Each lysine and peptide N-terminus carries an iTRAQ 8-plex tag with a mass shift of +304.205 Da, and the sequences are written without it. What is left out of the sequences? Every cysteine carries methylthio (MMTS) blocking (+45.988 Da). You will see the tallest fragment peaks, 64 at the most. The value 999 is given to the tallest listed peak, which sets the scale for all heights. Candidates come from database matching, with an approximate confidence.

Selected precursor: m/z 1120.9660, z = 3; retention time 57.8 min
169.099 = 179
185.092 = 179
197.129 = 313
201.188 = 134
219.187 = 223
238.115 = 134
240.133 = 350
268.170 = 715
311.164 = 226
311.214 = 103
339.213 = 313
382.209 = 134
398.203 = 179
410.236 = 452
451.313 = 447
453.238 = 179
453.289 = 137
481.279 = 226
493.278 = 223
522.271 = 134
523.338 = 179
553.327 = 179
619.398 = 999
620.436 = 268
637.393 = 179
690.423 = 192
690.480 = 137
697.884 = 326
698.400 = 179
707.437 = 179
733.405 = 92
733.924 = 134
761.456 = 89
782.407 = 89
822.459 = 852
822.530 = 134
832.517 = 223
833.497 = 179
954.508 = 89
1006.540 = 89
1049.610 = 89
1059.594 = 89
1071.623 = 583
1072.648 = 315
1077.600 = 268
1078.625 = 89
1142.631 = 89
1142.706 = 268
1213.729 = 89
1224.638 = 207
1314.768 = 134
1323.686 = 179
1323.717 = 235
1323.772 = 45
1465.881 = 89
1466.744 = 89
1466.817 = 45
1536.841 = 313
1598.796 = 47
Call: AFLADPSAFVAAAPVAAATTAAPAAAAAPAK
ID confidence: 90%
Also possible: none
Mods: only the fixed ones | Error: +1.8 ppm | Share of listed intensity explained: 44% | Cleavages seen: 13 of 30 | From protein: Large ribosomal subunit protein uL10 (RPLP0, P05388) | Protein positions: 267-297 | Residues whose order the peaks leave open: A1-A4, P6-S7, P14-T19, P23-A25, P29-A30
Identified fragments: 240.13 = int. AAP, 382.21 = int. PAAAA, 410.24 = int. PVAAA, 451.31 = y1, 619.40 = y3, 707.44 = b4, 822.46 = b5, 832.52 = y6, 1006.54 = b7, 1059.59 = b8-H2O, 1071.62 = y9, 1077.60 = b8, 1142.63 = y23++, 1213.73 = y11, 1224.64 = b9, 1314.77 = y12, 1323.72 = b10, 1536.84 = b13

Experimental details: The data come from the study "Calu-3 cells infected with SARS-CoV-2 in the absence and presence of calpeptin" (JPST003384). Sample source (organism): Homo sapiens. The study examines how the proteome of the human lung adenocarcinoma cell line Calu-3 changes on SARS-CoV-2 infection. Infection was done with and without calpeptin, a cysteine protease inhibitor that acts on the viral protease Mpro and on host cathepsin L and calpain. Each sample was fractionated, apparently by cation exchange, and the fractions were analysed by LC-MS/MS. The sample: strain: Calu-3; material: cells. Proteolysis was carried out with trypsin. Data were collected on TripleTOF 5600.